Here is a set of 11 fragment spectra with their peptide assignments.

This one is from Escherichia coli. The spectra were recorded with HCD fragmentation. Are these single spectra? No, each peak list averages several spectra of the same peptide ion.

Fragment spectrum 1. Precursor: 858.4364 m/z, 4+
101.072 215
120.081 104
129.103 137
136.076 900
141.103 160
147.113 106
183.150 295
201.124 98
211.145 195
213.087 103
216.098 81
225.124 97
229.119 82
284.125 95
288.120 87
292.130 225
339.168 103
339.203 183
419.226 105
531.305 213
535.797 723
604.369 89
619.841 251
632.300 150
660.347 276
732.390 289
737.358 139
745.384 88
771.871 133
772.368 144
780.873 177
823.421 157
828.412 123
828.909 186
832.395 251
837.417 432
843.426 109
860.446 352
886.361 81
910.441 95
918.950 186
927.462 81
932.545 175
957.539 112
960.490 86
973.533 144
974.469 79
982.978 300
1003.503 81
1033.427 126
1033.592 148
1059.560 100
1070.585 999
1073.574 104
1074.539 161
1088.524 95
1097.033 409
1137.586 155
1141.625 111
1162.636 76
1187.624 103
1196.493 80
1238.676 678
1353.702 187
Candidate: RNFIEGDKVNQGDSLYQIDPAPLQAELNSAK
Probability: 99%
Close rivals: -
Taxon: Escherichia coli
Peak identities: 101.072 Q immonium | 120.081 F immonium | 129.103 y1-H2O | 147.113 y1 | 183.150 int PL-CO | 201.124 y2-NH3 | 211.145 int PL | 213.087 int DP | 229.119 int ID | 284.125 int DPA | 292.130 int YQ | 339.203 int PLQ | 419.226 y4 | 531.305 b4 | 535.797 y10²⁺ | 619.841 y12²⁺ | 660.347 b5 | 732.390 y7 | 737.358 b13²⁺ | 771.871 b14-H2O²⁺ | 772.368 b14-NH3²⁺ | 780.873 b14²⁺ | 828.412 b15-H2O²⁺ | 828.909 b15-NH3²⁺ | 832.395 b7 | 837.417 b15²⁺ | 843.426 y8-NH3 | 860.446 y8 | 910.441 b16-NH3²⁺ | 918.950 b16²⁺ | 960.490 b8 | 973.533 y9 | 974.469 b17-NH3²⁺ | 982.978 b17²⁺ | 1059.560 b9 | 1070.585 y10 | 1088.524 b19-NH3²⁺ | 1097.033 b19²⁺ | 1141.625 y11 | 1238.676 y12 | 1353.702 y13

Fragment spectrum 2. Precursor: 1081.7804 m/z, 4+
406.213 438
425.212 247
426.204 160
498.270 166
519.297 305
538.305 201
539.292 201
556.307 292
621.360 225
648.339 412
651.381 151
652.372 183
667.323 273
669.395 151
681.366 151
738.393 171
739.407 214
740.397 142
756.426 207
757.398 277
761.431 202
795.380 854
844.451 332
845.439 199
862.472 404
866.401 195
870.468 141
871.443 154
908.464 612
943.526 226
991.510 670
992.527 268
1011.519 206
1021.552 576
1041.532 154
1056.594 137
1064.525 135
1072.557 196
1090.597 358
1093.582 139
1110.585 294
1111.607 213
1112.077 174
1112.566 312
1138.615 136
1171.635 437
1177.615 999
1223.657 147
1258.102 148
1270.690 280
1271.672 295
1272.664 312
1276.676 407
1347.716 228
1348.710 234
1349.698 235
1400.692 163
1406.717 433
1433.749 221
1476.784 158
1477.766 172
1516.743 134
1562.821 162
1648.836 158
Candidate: SLNGAILSPGFIDVQLN[Deamidated]GC[Carbamidomethyl]GGVQFN[Deamidated]DTAEAVSVETLEIMQK
Probability: 85%
Close rivals: -
Taxon: Escherichia coli
Peak identities: 406.213 y3 | 425.212 b5-H2O | 426.204 b5-NH3 | 519.297 y4 | 538.305 b6-H2O | 539.292 b6-NH3 | 556.307 b6 | 648.339 y5 | 651.381 b7-H2O | 652.372 b7-NH3 | 669.395 b7 | 739.407 b8-NH3 | 756.426 b8 | 761.431 y6 | 844.451 y7-H2O | 845.439 y7-NH3 | 862.472 y7 | 991.510 y8 | 992.527 y8 13C | 1072.557 y9-H2O | 1090.597 y9 | 1177.615 y10 | 1276.676 y11 | 1347.716 y12 | 1348.710 y12 13C | 1349.698 y12 13C2 | 1476.784 y13 | 1477.766 y13 13C | 1648.836 y15

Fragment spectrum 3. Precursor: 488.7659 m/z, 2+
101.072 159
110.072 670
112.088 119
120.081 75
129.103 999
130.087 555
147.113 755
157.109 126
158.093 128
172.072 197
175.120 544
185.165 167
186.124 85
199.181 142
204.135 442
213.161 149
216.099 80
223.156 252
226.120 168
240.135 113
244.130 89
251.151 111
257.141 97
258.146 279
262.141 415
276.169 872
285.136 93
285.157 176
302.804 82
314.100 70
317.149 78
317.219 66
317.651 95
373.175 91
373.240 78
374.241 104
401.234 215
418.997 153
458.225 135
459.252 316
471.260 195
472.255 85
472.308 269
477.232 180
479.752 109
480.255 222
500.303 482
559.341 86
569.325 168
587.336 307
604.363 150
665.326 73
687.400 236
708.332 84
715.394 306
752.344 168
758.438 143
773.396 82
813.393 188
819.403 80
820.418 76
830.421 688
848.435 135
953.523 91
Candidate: RMLVSQDK
Probability: 99%
Close rivals: -
Taxon: Escherichia coli
Peak identities: 101.072 Q immonium | 112.088 R-NH3 immonium | 129.103 y1-H2O | 130.087 y1-NH3 | 147.113 y1 | 244.130 y2-H2O | 262.141 y2 | 373.175 y3-NH3 | 373.240 a3 | 401.234 b3 | 472.308 a4 | 477.232 y4 | 480.255 p-NH3²⁺ | 500.303 b4 | 559.341 a5 | 569.325 b5-H2O | 587.336 b5 | 687.400 a6 | 715.394 b6 | 813.393 b7-NH3 | 820.418 y7 | 830.421 b7

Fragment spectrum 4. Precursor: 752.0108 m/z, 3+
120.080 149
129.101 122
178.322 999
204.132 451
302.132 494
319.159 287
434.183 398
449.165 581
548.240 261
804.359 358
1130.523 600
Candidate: SDVM[Oxidation]VVGFDGTPDGEKAVN[Deamidated]DGK
Probability: 90%
Close rivals: -
Taxon: Escherichia coli
Peak identities: 120.080 F immonium | 129.101 y1-H2O | 204.132 y2 | 302.132 b3 | 319.159 y3 | 434.183 y4 | 449.165 b4 | 548.240 b5 | 804.359 y16²⁺ | 1130.523 y11

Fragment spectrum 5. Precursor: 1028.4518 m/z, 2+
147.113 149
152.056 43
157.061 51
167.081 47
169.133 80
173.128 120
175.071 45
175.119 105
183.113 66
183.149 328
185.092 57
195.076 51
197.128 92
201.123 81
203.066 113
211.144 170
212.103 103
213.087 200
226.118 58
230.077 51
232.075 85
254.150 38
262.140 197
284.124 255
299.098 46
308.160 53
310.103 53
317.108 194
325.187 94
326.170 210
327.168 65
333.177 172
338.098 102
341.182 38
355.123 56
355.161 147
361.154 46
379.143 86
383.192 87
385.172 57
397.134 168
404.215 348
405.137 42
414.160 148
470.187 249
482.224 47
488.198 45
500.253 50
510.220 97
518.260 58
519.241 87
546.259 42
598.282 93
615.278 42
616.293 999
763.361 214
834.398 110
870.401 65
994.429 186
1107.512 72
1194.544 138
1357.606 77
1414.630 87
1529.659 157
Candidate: SDNPLN[Deamidated]GYSIC[Carbamidomethyl]AFPDAADK
Probability: 99%
Close rivals: -
Peak identities: 147.113 y1 | 173.128 int SI-CO | 175.071 a2 | 183.113 int SI-H2O | 183.149 int PL-CO | 185.092 int PD-CO | 201.123 int SI | 203.066 b2 | 211.144 int PL | 212.103 int NP | 213.087 int PD | 230.077 int DN | 232.075 int C[Carbamidomethyl]A | 262.140 y2 | 284.124 int PDA | 299.098 b3-H2O | 317.108 b3 | 325.187 int NPL | 326.170 int PLN[Deamidated] | 327.168 int PLN[Deamidated] 13C | 333.177 y3 | 355.161 int PDAA | 361.154 int SIC[Carbamidomethyl] | 379.143 int C[Carbamidomethyl]AF | 383.192 int PLN[Deamidated]G | 397.134 b4-NH3 | 404.215 y4 | 414.160 b4 | 470.187 int PDAAD | 510.220 b5-NH3 | 519.241 y5 | 546.259 int PLN[Deamidated]GY | 598.282 y6-H2O | 616.293 y6 | 763.361 y7 | 834.398 y8 | 870.401 y16²⁺ | 994.429 y9 | 1107.512 y10 | 1194.544 y11 | 1357.606 y12 | 1414.630 y13 | 1529.659 y14

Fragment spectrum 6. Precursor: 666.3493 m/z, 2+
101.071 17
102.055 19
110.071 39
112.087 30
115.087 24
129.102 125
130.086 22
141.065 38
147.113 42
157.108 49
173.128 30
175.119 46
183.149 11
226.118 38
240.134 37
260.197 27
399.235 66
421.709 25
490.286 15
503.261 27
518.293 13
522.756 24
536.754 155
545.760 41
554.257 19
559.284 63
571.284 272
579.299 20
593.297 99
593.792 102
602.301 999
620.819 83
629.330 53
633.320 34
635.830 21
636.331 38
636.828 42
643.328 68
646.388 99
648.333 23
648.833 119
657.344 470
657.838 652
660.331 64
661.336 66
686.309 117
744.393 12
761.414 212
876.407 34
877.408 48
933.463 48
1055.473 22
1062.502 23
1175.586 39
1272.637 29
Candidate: RIEGDDRTELK
Probability: 99%
Close rivals: -
Taxon: Escherichia coli
Peak identities: 102.055 E immonium | 112.087 R-NH3 immonium | 129.102 y1-H2O | 130.086 y1-NH3 | 147.113 y1 | 260.197 y2 | 399.235 b3 | 421.709 b7²⁺ | 490.286 y4 | 522.756 y9-H2O²⁺ | 536.754 b9²⁺ | 554.257 b5-NH3 | 571.284 b5 | 593.297 b10²⁺ | 593.792 b10²⁺ 13C | 646.388 y5 | 657.344 p-H2O²⁺ | 657.838 p-NH3²⁺ | 686.309 b6 | 744.393 y6-NH3 | 761.414 y6 | 933.463 y8 | 1055.473 b9-NH3 | 1062.502 y9 | 1175.586 y10

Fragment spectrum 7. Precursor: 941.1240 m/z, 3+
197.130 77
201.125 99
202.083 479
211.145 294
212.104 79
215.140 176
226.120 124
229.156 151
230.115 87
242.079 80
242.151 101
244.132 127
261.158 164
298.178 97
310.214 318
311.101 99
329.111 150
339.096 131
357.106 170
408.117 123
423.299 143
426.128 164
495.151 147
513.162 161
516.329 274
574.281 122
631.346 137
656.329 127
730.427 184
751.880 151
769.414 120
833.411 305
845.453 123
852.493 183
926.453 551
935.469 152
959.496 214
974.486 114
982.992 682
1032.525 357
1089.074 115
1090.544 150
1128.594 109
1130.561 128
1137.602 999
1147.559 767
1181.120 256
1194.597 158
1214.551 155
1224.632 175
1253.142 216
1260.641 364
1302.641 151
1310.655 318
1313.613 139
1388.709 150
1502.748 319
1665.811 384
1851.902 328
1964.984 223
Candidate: SNN[Deamidated]GSSPLVLWYNQLGMNDVDRVGGK
Probability: 98%
Close rivals: -
Taxon: Escherichia coli
Peak identities: 202.083 b2 | 211.145 int PL | 242.151 int QL | 244.132 y3-NH3 | 261.158 y3 | 298.178 int SPL | 310.214 int PLV | 357.106 b4-NH3 | 423.299 int PLVL | 516.329 y5 | 574.281 y11²⁺ | 730.427 y7 | 751.880 y14²⁺ | 833.411 y15²⁺ | 845.453 y8 | 926.453 y16²⁺ | 959.496 y9 | 974.486 y17-NH3²⁺ | 982.992 y17²⁺ | 1032.525 y18²⁺ | 1089.074 y19²⁺ | 1090.544 y10 | 1128.594 y20-H2O²⁺ | 1137.602 y20²⁺ | 1147.559 y11 | 1181.120 y21²⁺ | 1224.632 y22²⁺ | 1253.142 y23²⁺ | 1260.641 y12 | 1310.655 y24²⁺ | 1388.709 y13 | 1502.748 y14 | 1665.811 y15 | 1851.902 y16 | 1964.984 y17

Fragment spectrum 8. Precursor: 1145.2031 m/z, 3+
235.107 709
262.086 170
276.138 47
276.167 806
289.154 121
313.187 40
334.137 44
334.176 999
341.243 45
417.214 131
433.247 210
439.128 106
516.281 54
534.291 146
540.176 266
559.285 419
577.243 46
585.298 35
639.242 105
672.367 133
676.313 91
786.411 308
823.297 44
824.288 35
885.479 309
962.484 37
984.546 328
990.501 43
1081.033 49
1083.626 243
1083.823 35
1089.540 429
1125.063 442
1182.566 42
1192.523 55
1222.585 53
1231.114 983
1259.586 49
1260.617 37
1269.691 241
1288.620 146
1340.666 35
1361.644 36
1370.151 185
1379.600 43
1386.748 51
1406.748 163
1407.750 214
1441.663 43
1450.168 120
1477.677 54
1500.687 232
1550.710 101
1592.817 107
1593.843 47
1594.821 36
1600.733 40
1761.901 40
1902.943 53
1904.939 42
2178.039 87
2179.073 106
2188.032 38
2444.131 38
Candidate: SFVVTC[Carbamidomethyl]YDPDAPTGSGWWHWVVVN[Deamidated]LPADTR
Probability: 90%
Close rivals: -
Taxon: Escherichia coli
Peak identities: 235.107 b2 | 262.086 int TC[Carbamidomethyl] | 276.167 y2 | 334.176 b3 | 433.247 b4 | 439.128 int C[Carbamidomethyl]YD | 516.281 b5-H2O | 534.291 b5 | 540.176 int TC[Carbamidomethyl]YD | 559.285 y5 | 672.367 y6 | 676.313 b6-H2O | 962.484 y16²⁺ | 1081.033 y19-H2O²⁺ | 1222.585 y22-H2O²⁺ | 1361.644 y24-H2O²⁺ | 1407.750 y12 | 1441.663 y25-H2O²⁺ | 1477.677 b26-H2O²⁺ | 1550.710 y27²⁺ | 1593.843 y13 | 1594.821 y13 13C | 1761.901 y14-H2O | 2179.073 y19 | 2444.131 y22-H2O

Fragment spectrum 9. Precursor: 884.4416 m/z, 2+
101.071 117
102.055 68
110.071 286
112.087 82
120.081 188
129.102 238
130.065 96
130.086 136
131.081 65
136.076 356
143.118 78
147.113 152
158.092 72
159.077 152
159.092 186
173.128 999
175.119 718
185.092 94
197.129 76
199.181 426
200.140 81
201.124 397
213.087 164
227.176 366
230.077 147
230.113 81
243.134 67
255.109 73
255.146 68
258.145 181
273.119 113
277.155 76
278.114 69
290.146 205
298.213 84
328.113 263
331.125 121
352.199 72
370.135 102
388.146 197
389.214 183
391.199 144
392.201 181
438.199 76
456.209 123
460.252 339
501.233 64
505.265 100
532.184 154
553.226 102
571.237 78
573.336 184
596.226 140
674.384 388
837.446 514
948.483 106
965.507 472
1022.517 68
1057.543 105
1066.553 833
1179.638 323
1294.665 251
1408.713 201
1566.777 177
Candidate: SIGTN[Deamidated]DLTQYTLAVDR
Probability: 99%
Close rivals: -
Taxon: Escherichia coli
Peak identities: 101.071 Q immonium | 112.087 R-NH3 immonium | 131.081 int GT-CO | 136.076 Y immonium | 158.092 y1-NH3 | 159.077 int GT | 173.128 a2 | 175.119 y1 | 201.124 b2 | 230.113 int TQ | 258.145 b3 | 273.119 y2-NH3 | 290.146 y2 | 389.214 y3 | 456.209 b5-H2O | 460.252 y4 | 571.237 b6-H2O | 573.336 y5 | 674.384 y6 | 837.446 y7 | 948.483 y8-NH3 | 965.507 y8 | 1066.553 y9 | 1179.638 y10 | 1294.665 y11

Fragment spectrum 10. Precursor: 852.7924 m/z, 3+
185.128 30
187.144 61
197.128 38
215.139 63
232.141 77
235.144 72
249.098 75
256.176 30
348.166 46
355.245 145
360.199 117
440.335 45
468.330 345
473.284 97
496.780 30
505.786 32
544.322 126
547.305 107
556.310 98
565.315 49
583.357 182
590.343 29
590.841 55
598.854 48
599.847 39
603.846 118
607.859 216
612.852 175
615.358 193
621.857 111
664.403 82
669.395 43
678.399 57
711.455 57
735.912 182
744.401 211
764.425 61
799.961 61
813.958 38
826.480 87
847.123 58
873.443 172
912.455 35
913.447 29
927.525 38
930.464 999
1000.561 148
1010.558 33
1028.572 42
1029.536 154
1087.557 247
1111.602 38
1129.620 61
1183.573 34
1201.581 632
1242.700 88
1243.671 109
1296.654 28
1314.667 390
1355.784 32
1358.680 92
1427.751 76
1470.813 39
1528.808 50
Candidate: RVVIN[Deamidated]KDTTTIIDGVGEEAAIQGR
Probability: 99%
Close rivals: -
Taxon: Escherichia coli
Peak identities: 185.128 int AI | 187.144 int TI-CO | 197.128 int TI-H2O | 215.139 int TI | 232.141 y2 | 256.176 b2 | 355.245 b3 | 360.199 y3 | 440.335 a4 | 468.330 b4 | 473.284 y4 | 505.786 b9-H2O²⁺ | 544.322 y5 | 556.310 b10-H2O²⁺ | 565.315 b10²⁺ | 583.357 b5 | 612.852 b11-H2O²⁺ | 615.358 y6 | 621.857 b11²⁺ | 669.395 b12-H2O²⁺ | 678.399 b12²⁺ | 711.455 b6 | 735.912 b13²⁺ | 744.401 y7 | 764.425 b14²⁺ | 813.958 b15²⁺ | 826.480 b7 | 847.123 p-NH3³⁺ | 873.443 y8 | 912.455 y9-H2O | 913.447 y9-NH3 | 927.525 b8 | 930.464 y9 | 1010.558 b9-H2O | 1028.572 b9 | 1029.536 y10 | 1111.602 b10-H2O | 1129.620 b10 | 1183.573 y12-H2O | 1201.581 y12 | 1242.700 b11 | 1296.654 y13-H2O | 1314.667 y13 | 1355.784 b12 | 1427.751 y14 | 1470.813 b13 | 1528.808 y15

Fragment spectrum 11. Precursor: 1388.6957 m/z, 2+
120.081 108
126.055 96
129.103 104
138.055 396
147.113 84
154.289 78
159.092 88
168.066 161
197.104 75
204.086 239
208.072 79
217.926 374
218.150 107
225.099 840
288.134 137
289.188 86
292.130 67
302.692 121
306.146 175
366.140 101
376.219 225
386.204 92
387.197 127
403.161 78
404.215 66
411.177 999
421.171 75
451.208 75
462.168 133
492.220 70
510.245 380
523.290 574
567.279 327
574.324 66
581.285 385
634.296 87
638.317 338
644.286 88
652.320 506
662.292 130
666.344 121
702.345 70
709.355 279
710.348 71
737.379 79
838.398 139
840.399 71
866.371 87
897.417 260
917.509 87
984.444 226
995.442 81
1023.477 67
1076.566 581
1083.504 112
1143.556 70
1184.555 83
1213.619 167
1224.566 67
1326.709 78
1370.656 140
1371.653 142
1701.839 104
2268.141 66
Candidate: SHWVAAWNAQGEILHPEIAVYQEK
Probability: 99%
Close rivals: -
Peak identities: 129.103 y1-H2O | 147.113 y1 | 159.092 W immonium | 197.104 a2 | 225.099 b2 | 292.130 int YQ | 386.204 y3-H2O | 403.161 int YQE-H2O | 404.215 y3 | 411.177 b3 | 421.171 int YQE | 510.245 b4 | 567.279 y4 | 581.285 b5 | 652.320 b6 | 666.344 y5 | 737.379 y6 | 838.398 b7 | 1023.477 b9 | 1076.566 y9 | 1213.619 y10 | 1326.709 y11